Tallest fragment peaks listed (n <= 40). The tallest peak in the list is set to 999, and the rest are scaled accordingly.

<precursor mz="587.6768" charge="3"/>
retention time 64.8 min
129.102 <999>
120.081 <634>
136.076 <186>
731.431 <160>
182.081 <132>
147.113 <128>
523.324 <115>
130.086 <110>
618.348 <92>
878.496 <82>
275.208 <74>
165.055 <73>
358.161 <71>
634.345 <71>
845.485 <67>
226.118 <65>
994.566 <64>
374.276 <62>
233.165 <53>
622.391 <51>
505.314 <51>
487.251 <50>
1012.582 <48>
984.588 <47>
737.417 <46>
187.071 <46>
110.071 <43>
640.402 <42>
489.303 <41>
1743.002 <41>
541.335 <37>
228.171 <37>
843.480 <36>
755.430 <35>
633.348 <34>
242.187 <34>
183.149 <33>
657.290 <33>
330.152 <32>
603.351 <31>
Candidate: EGLKLVDKFLEDVKK (0.99)
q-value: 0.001
Protein match: Alpha-1-antitrypsin (SERPINA1, P01009)
Residues: 146-160
Protein's organism: Homo sapiens
Observed mass: 1760.009 Da
Fragment assignments:
129.102 <999> (y1-H2O)
120.081 <634> (immonium F)
136.076 <186> (?)
731.431 <160> (y6)
182.081 <132> (?)
147.113 <128> (y1)
523.324 <115> (b5-H2O)
130.086 <110> (y1-NH3)
618.348 <92> (y5)
878.496 <82> (y7)
275.208 <74> (y2)
165.055 <73> (?)
358.161 <71> (int LED)
634.345 <71> (?)
845.485 <67> (?)
226.118 <65> (?)
994.566 <64> (?)
374.276 <62> (y3)
233.165 <53> (?)
622.391 <51> (b6-H2O)
505.314 <51> (?)
487.251 <50> (?)
1012.582 <48> (b9-H2O)
984.588 <47> (?)
737.417 <46> (b7-H2O)
187.071 <46> (b2)
110.071 <43> (?)
640.402 <42> (b6)
489.303 <41> (y4)
1743.002 <41> (?)
541.335 <37> (b5)
228.171 <37> (int VK)
843.480 <36> (?)
755.430 <35> (b7)
633.348 <34> (?)
242.187 <34> (int LK)
183.149 <33> (?)
657.290 <33> (?)
330.152 <32> (?)
603.351 <31> (?)

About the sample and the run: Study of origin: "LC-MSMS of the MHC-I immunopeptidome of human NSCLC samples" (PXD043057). Organism(s): Homo sapiens. Conditions of this sample: material: lung tumor tissue; clinical group: non-small cell lung carcinoma; extract: MHC class I immunoprecipitation (W6/32), eluted peptides. Measurement was carried out with no protease digestion. Instrument = orbitrap.